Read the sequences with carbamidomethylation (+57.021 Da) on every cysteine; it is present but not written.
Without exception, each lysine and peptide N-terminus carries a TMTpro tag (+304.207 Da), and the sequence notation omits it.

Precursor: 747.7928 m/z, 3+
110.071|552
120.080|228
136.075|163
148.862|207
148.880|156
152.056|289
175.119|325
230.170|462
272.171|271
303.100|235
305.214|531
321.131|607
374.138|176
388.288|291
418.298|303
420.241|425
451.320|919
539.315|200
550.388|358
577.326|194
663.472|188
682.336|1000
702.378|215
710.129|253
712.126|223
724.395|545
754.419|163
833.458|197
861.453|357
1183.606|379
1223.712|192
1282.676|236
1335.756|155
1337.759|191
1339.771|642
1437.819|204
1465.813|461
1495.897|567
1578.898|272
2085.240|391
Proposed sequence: IKEEDNQLIVK
Assignment confidence: 99%
Modified residues: only the fixed ones
Formula: C82[13C]21H176N18[15N]6O29
Mass error: +0.2 ppm
Bond coverage: 7 of 10
Protein: CD82 antigen (Cd82, P40237)
Neutral mass: 2240.357 Da
Peaks accounted for: 451.320 is y1, 550.388 is y2, 663.472 is y3, 418.298 is b1, 1223.712 is b5, 1337.759 is b6, 1465.813 is b7, 1578.898 is b8, 1437.819 is a7, 305.214 is cleaved tag

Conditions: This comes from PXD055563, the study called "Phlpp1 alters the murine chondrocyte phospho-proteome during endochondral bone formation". The sample was obtained from Mus musculus. Experimental condition: material: chondrocytes; extract: phosphopeptide enriched (Fe-NTA); fraction: 07. The digesting enzyme was trypsin. Instrument | Orbitrap Fusion Lumos.